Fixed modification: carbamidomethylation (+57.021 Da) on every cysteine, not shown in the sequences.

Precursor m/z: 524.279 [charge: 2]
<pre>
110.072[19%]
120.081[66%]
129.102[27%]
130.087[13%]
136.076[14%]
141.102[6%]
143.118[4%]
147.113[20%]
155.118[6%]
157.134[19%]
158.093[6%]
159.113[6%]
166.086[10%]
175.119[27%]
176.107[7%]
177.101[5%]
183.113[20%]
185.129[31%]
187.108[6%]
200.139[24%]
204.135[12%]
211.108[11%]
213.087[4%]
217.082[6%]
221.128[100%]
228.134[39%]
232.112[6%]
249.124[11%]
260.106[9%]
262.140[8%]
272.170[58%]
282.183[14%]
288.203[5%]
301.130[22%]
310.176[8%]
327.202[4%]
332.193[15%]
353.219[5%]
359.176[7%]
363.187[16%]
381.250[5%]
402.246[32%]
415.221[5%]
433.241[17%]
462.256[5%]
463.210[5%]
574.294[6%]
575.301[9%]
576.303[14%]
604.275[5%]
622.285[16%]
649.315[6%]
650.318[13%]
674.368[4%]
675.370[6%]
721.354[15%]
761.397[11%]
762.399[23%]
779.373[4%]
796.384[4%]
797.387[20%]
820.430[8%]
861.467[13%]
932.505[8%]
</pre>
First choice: LNVVCVTDK (99%)
PTMs: only the fixed ones
Monoisotopic mass: 1046.5430 Da
Measured neutral mass: 1046.543 Da
Fragment annotation: 129.10 -> y1-H2O, 130.09 -> y1-NH3, 147.11 -> y1, 200.14 -> a2, 211.11 -> b2-NH3, 228.13 -> b2, 262.14 -> y2, 310.18 -> b3-NH3, 327.20 -> b3, 359.18 -> internal VVC, 363.19 -> y3, 462.26 -> y4, 604.28 -> y5-H2O, 622.29 -> y5, 721.35 -> y6, 820.43 -> y7

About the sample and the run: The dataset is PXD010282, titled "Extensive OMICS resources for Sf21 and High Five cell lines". Organisms in this study: Spodoptera frugiperda and Trichoplusia ni. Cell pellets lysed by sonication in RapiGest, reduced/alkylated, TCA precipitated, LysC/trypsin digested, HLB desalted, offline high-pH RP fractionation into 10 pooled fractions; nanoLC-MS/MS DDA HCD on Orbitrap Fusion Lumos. Conditions of this sample: strain: Sf21; material: cells; extract: tryptic peptides, high pH reversed-phase prefractionated; method: MaxQuant Andromeda peak list, HCD FTMS. enzyme=trypsin. Where isotope peaks gave a fragment's charge, it was converted to its singly charged m/z.